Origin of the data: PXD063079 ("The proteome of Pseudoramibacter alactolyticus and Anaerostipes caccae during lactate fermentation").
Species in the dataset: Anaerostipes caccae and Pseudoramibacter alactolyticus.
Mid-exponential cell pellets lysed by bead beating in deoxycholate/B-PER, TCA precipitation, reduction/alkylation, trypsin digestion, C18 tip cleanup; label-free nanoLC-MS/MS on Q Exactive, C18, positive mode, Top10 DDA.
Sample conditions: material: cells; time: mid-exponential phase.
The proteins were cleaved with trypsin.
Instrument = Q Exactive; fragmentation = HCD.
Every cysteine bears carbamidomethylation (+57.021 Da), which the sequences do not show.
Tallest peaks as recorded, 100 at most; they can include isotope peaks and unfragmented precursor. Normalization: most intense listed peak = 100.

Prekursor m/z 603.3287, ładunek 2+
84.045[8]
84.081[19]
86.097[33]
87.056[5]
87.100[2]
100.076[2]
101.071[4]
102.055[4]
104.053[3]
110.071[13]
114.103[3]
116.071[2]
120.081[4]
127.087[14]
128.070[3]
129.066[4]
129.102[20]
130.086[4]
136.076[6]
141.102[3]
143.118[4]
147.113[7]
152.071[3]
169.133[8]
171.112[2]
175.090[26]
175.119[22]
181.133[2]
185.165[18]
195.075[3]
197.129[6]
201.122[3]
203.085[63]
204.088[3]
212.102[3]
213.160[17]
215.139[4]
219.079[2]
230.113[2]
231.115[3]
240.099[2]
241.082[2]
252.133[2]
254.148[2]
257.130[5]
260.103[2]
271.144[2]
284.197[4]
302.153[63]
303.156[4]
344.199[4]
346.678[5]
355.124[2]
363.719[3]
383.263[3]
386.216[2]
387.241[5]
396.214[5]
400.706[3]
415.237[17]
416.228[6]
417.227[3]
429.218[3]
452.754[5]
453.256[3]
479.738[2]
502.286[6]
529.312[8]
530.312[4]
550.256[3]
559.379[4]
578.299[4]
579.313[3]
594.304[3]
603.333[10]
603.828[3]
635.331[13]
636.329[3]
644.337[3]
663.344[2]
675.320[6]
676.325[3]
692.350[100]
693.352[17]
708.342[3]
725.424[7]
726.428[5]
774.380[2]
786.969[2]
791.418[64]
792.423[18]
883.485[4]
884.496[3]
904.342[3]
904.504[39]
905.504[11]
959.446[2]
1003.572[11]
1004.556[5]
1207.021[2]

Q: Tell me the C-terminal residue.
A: R = arginine.

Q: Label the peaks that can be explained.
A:
y1 +R: 175.119
y6: 635.331
y7 +G: 692.350
y7²⁺: 346.678
y8 +V: 791.418
y8²⁺: 396.214
y9 +L: 904.504
y9²⁺: 452.754
y10 +V: 1003.572
y10²⁺: 502.286
b2 +AM: 203.085
b3 +V: 302.153
b4 +L: 415.237
y3-NH3: 417.227
y7-NH3: 675.320
a2: 175.090
a4: 387.241
internal VL-CO: 185.165
internal VL: 213.160
internal SM: 219.079
internal MV: 231.115
internal MVL: 344.199
Imm-K-NH3: 84.081
Imm-L/I: 86.097
Imm-M: 104.053
Imm-L/I isotope: 87.100
b2 isotope: 204.088
b3 isotope: 303.156
y9²⁺ isotope: 453.256
y6 isotope: 636.329
y7-NH3 isotope: 676.325
y7 isotope: 693.352
y8 isotope: 792.423
y9 isotope: 905.504

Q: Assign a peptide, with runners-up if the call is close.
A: AMVLVGGGSMKR
ID confidence: near certain, 99%

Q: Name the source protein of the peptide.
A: Alcohol dehydrogenase, iron-dependent (HMP0721_2053, E6MJ68, Pseudoramibacter alactolyticus), residues 38 to 49.

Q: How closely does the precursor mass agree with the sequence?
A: From the calculated m/z, 603.3283, an error of +0.7 ppm follows.

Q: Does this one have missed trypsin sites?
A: 1 in total, after K11.

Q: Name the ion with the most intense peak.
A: The peak at m/z 692.350 comes from y7, that is, the last 7 residues (GGGSMKR), charge 1+.